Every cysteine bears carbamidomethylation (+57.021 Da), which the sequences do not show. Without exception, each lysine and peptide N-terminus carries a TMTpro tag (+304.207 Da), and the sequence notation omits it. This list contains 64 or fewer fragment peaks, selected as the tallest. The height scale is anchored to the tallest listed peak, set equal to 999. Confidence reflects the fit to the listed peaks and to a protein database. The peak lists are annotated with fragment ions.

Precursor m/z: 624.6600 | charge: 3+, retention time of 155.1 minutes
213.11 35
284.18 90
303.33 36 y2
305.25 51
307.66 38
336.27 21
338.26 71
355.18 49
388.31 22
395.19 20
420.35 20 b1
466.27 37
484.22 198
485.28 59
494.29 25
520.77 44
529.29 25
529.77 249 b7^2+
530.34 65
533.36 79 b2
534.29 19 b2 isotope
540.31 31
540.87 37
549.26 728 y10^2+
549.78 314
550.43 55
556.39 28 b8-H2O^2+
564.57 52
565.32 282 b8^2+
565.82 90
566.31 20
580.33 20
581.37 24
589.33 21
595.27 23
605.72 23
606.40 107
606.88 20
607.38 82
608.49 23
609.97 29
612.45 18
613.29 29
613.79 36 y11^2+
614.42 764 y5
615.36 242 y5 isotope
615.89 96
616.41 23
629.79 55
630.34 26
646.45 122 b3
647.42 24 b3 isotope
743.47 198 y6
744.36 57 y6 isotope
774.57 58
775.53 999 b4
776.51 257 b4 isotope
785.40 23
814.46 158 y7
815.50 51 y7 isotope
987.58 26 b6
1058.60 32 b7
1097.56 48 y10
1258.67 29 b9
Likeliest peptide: DILEPDAAEPDVQR (confidence 99%)
Modified residues: only the fixed ones
Molecular formula: C74[13C]7H131N19[15N]2O29
Calculated mass: 1870.9597 Da
Precursor error: -0.8 ppm
Explained intensity: 68%
Cleavages seen: 9 of 13
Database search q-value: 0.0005
Residues whose order the peaks leave open: P5-D6, P10-V12, Q13-R14

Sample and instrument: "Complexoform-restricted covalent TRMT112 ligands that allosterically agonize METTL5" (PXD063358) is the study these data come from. Species sampled: Homo sapiens. Chemical proteomic (activity-based protein profiling) study of bicyclopyrrolidine acrylamide stereoprobes to find proteins they engage stereoselectively in human cancer cells, leading to a TRMT112 ligand that acts only in the METTL5 complex. These runs are fractions of one TMT multiplex from protein-directed ABPP in Ramos cells pretreated with non-alkyne competitors or DMSO and then with stereomatched alkyne probes. Conditions of this sample: strain: Ramos; material: cells; extract: streptavidin enrichment of probe-labelled proteins (protein-directed ABPP); method: TMT multiplex, MS3, Orbitrap; multiplexed conditions: DMSO or competitors FWG-1A, FWG-1B, FWG-2A, FWG-2B (50 µM, 3 h) followed by alkyne probes FWG-3A, FWG-3B, FWG-4A, FWG-4B (10 µM, 1 h); fraction: 02. The proteins underwent trypsin digestion. Fragmentation by CID. Low-resolution MS/MS; allow 0.5 m/z on fragment masses.